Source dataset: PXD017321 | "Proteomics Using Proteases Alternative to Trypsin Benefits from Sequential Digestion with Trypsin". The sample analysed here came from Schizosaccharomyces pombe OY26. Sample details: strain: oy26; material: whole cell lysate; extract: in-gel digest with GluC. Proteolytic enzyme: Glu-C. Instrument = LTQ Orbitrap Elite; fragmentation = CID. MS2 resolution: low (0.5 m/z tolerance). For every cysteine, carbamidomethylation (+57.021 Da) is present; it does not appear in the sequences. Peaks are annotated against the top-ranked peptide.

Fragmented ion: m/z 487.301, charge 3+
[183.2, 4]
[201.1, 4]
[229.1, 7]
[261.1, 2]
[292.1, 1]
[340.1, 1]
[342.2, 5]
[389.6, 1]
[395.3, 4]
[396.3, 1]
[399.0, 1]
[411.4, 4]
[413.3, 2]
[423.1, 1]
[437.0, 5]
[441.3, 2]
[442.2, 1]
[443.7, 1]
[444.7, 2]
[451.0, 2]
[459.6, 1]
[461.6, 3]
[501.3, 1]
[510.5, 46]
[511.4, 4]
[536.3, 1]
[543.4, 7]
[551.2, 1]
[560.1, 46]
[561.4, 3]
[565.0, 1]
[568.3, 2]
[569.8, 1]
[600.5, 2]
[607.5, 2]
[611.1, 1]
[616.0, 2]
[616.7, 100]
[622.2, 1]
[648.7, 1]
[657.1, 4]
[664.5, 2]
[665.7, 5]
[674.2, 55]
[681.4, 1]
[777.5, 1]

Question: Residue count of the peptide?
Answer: 13 amino acid residues.

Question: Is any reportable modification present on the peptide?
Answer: No, none.

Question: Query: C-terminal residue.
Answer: The residue is glutamate (E).

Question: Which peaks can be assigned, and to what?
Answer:
a2+	201.1
b2+	229.1
y9++	510.5
y10++	560.1
y11-H2O++	607.5
y11++	616.7
b12++	657.1
y12++	674.2

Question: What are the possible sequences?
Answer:
1) LDLVGGKLKKFLE [0.99]

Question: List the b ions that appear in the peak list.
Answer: b2 and b12.

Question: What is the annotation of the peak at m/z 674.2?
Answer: For m/z 674.2, the assignment is y12++: the last 12 residues (DLVGGKLKKFLE), charge 2+.

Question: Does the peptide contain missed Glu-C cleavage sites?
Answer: Count: 0.

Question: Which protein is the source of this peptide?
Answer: Serine O-succinyltransferase (cys2, Q10341), residues 490 to 502.